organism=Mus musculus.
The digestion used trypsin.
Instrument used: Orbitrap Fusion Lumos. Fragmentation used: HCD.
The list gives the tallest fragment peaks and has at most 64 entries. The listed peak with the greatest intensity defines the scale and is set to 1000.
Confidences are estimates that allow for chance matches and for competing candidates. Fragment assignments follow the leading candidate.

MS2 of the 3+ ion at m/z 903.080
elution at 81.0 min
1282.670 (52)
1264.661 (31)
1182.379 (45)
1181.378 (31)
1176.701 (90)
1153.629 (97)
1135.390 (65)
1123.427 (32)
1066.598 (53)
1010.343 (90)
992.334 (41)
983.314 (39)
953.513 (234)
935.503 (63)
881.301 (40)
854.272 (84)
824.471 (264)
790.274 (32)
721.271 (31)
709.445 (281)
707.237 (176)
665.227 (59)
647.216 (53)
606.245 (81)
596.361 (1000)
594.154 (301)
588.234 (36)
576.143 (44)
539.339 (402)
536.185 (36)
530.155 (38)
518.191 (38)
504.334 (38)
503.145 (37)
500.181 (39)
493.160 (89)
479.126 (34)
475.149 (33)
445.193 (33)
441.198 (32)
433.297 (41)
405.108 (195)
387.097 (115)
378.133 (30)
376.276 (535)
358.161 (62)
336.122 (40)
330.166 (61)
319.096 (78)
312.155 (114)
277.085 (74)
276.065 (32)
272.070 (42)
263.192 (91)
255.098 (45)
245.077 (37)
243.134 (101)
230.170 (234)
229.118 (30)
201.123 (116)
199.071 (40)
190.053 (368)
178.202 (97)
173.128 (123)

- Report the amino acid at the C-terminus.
  That is lysine (K).

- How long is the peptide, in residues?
  20 amino acid residues.

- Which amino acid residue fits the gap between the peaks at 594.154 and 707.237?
  The gap amounts to 113.083; the matching residue is leucine or isoleucine (L/I) at residue mass 113.084.

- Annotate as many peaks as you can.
  173.13 int. SL-CO | 190.05 b(1) | 201.12 int. SL | 229.12 int. DL | 230.17 tag ion | 243.13 int. LE | 245.08 int. ED | 255.10 b(2)-CH4SO | 276.07 int. C(cam)D | 277.09 int. M(ox)E | 312.16 int. TDI-H2O | 319.10 b(2) | 330.17 int. TDI | 358.16 int. LED | 376.28 y(1) | 378.13 int. M(ox)ET | 387.10 int. EC(cam)D-H2O | 405.11 int. EC(cam)D | 445.19 int. SLED | 479.13 b(3) | 493.16 int. M(ox)ETD | 518.19 int. EC(cam)DL | 530.16 b(4)-CH4SO | 536.19 int. C(cam)DLM(ox) | 539.34 y(2) | 576.14 b(4)-H2O | 594.15 b(4) | 596.36 y(3) | 707.24 b(5) | 709.45 y(4) | 790.27 b(6)-CH4SO | 824.47 y(5) | 854.27 b(6) | 935.50 y(6)-H2O | 953.51 y(6) | 983.31 b(7) | 1066.60 y(7) | 1135.39 b(9)-CH4SO | 1153.63 y(8) | 1181.38 b(9)-H2O | 1182.38 b(9)-H2O iso1 | 1264.66 y(9)-H2O | 1282.67 y(9)

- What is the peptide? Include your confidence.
  (ac)-M(ox)EC(cam)DLM(ox)ETDILESLEDLGYK(tmt), 0.99

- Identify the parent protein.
  Protein FAM98A (Fam98a, Q3TJZ6), residues 1 to 20.

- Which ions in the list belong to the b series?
  b1, b2, b3, b4, b5, b6 and b7.

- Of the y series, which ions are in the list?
  y1, y2, y3, y4, y5, y6, y7, y8 and y9.